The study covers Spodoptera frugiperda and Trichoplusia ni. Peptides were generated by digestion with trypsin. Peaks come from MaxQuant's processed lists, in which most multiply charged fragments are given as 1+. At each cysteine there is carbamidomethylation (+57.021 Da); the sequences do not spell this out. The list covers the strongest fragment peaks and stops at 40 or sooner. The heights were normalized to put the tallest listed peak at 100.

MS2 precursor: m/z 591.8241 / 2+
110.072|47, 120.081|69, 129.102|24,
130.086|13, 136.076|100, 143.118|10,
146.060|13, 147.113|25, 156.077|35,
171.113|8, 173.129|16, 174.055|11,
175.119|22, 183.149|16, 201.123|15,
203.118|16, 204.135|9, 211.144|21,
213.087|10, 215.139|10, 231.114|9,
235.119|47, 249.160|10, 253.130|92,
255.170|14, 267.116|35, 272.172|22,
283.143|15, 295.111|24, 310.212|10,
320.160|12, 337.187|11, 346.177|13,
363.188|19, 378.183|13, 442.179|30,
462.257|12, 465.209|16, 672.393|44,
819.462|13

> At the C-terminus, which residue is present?
K (lysine).

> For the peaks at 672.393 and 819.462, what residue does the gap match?
It works out to 147.069, which fits phenylalanine (F) (residue mass 147.068).

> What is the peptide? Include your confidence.
  LSYFPLVTDK	high

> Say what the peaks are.
120.08  F immonium
129.10  y1-H2O
130.09  y1-NH3
136.08  Y immonium
147.11  y1
173.13  a2
201.12  b2
310.21  internal PLV
346.18  b3-H2O
363.19  y3
462.26  y4
672.39  y6
819.46  y7

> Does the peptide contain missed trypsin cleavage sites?
None.